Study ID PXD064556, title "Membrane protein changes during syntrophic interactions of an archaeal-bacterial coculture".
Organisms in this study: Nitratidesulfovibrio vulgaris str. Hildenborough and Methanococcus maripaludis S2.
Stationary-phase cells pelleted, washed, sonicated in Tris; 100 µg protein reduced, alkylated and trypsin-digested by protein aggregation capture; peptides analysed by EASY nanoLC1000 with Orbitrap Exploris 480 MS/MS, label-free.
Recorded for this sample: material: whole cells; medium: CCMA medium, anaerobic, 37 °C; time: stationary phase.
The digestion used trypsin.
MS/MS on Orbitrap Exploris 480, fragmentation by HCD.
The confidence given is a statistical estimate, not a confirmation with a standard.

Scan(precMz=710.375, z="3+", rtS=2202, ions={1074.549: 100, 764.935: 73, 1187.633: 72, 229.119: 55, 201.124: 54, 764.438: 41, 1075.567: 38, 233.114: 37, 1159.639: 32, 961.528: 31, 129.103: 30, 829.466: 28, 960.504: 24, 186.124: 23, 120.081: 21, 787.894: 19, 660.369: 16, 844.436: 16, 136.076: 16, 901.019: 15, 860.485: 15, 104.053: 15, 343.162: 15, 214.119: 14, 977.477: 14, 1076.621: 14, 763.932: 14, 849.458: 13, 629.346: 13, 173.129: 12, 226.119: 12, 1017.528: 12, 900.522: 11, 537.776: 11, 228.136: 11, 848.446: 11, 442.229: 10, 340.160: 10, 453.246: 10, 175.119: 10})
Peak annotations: 175.119 = y1 +R; 787.894 = y14²⁺; 844.436 = y15²⁺ +I; 214.119 = b2 +NV; 343.162 = b3 +E; 442.229 = b4 +V; 186.124 = a2; 120.081 = F immonium
Top candidate: NVEVIGVSIDSQFTHAAWR
Confidence in the match: strong, 90%
PTMs: none; Chemical formula: C95H145N27O29; Calculated monoisotopic mass: 2128.0702 Da; Cleavages seen: 5 of 18; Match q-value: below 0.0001; Species: Nitratidesulfovibrio vulgaris; Neutral mass: 2128.103 Da; Order not shown by the fragments: N1-V2, G6-W18